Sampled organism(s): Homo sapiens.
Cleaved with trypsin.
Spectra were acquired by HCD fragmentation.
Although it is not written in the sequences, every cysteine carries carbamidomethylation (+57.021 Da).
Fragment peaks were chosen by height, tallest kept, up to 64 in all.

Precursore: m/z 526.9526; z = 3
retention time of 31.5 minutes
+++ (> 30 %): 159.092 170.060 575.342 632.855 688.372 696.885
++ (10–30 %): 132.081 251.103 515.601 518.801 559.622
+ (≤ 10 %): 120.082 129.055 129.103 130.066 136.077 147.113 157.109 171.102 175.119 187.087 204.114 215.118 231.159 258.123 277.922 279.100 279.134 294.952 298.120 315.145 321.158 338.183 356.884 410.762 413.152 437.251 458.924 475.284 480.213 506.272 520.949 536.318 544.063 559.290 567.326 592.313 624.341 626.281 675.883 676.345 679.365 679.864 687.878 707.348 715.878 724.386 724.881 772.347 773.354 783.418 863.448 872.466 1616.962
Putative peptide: WQDLSEKVVYRR (prob. 0.98)
Modified residues: none | Bonds covered: 7 of 11 | Measured neutral mass: 1577.836 Da
Fragment annotation:
| m/z | ion |
|---|---|
| 175.12 | y1+ |
| 410.76 | y6++ |
| 475.28 | y7++ |
| 518.80 | y8++ |
| 575.34 | y9++ |
| 632.86 | y10++ |
| 696.89 | y11++ |
| 315.15 | b2+ |
| 157.11 | y1-H2O+ |
| 624.34 | y10-NH3++ |
| 687.88 | y11-H2O++ |
| 688.37 | y11-NH3++ |
| 298.12 | b2-NH3+ |
| 520.95 | parent-H2O+++ |
| 136.08 | immonium Y |
| 159.09 | immonium W |